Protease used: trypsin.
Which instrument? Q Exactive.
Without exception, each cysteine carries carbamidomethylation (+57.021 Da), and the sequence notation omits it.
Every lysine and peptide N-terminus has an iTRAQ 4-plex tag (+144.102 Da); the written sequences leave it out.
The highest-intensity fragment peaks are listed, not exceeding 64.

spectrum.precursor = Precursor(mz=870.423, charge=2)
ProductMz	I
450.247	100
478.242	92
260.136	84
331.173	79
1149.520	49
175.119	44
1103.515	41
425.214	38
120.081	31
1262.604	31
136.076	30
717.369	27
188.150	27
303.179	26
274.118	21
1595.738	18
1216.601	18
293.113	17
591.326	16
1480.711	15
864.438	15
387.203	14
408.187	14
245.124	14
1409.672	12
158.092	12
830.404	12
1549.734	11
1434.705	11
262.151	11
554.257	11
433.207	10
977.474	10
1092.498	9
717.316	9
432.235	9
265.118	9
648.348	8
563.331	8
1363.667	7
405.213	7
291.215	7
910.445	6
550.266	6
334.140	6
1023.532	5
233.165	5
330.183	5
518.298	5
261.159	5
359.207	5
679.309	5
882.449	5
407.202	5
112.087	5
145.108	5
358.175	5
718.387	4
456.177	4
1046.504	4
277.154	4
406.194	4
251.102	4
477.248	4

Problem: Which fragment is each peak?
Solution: 175.119 (y1), 262.151 (y2), 425.214 (y3), 554.257 (y4), 717.316 (y5), 830.404 (y6), 977.474 (y7), 1092.498 (y8), 1149.520 (y9), 1262.604 (y10), 1409.672 (y11), 1480.711 (y12), 260.136 (b1), 331.173 (b2), 478.242 (b3), 591.326 (b4), 648.348 (b5), 910.445 (b7), 1023.532 (b8), 158.092 (y1-NH3), 245.124 (y2-NH3), 407.202 (y3-H2O), 408.187 (y3-NH3), 303.179 (a2), 450.247 (a3), 563.331 (a4), 882.449 (a7), 233.165 (FL-CO internal), 251.102 (YS internal), 261.159 (FL internal), 265.118 (YE-CO internal), 277.154 (LY internal), 293.113 (YE internal), 406.194 (LYE internal), 433.207 (FLGS[Formyl] internal), 456.177 (YEY internal), 112.087 (R-NH3 immonium), 120.081 (F immonium), 136.076 (Y immonium), 145.108 (whole tag)

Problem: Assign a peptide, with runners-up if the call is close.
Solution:
* DAFLGS[Formyl]FLYEYSR, probability 85%

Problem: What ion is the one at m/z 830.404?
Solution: The peak at m/z 830.404 is assigned to y6, which represents the last 6 residues (LYEYSR), charge 1+.

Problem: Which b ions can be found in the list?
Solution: b1, b2, b3, b4, b5, b7 and b8.